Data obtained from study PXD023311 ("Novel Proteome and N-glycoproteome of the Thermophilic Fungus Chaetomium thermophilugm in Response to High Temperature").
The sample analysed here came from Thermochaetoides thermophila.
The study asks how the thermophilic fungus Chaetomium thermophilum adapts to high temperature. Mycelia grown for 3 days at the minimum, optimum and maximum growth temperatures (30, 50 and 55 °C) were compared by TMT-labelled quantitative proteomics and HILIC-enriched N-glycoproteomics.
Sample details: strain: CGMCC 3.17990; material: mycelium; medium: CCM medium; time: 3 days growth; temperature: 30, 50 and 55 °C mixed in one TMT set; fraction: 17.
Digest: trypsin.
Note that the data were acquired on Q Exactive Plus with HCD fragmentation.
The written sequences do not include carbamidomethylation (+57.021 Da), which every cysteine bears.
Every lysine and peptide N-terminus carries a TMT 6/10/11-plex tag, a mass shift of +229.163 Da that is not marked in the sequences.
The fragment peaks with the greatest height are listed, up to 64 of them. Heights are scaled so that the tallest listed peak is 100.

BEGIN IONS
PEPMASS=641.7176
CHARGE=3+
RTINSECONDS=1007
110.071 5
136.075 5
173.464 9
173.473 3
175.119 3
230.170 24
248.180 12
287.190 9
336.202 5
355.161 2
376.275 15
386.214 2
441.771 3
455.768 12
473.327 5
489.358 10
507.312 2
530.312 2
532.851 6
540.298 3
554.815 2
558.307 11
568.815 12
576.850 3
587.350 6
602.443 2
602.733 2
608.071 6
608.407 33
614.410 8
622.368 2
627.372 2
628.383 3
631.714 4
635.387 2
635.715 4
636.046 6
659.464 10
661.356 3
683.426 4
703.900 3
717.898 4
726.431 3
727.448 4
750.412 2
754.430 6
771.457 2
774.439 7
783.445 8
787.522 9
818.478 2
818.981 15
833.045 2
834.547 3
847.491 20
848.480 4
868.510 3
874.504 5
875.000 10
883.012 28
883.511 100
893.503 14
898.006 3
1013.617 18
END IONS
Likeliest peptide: GPSSPVRPEQGLLK
How sure: almost certain, 99%
Mods: only the fixed ones
Monoisotopic mass: 1922.1355 Da
Precursor error: -2.3 ppm
Bonds covered: 9 of 13
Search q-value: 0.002
Source protein: 3-isopropylmalate dehydrogenase (CTHT_0023800, G0S522)
Location: 870-883
Protein's organism: Chaetomium thermophilum
Precursor neutral mass: 1922.131 Da
Termini: one end was not made by the enzyme
Ion assignments: 230.170 [intact tag]; 287.190 [b1]; 355.161 [internal PEQ]; 376.275 [y1]; 455.768 [b7++]; 489.358 [y2]; 507.312 [y7++]; 530.312 [a4]; 540.298 [b4-H2O]; 558.307 [b4]; 568.815 [b9++]; 576.850 [y8-NH3++]; 602.443 [y3]; 635.715 [precursor-H2O+++]; 636.046 [precursor-NH3+++]; 659.464 [y4]; 661.356 [b11++]; 683.426 [y10++]; 717.898 [b12++]; 726.431 [a6]; 754.430 [b6]; 774.439 [b13++]; 787.522 [y5]; 818.981 [y13++]; 893.503 [b7-NH3]; 1013.617 [y7]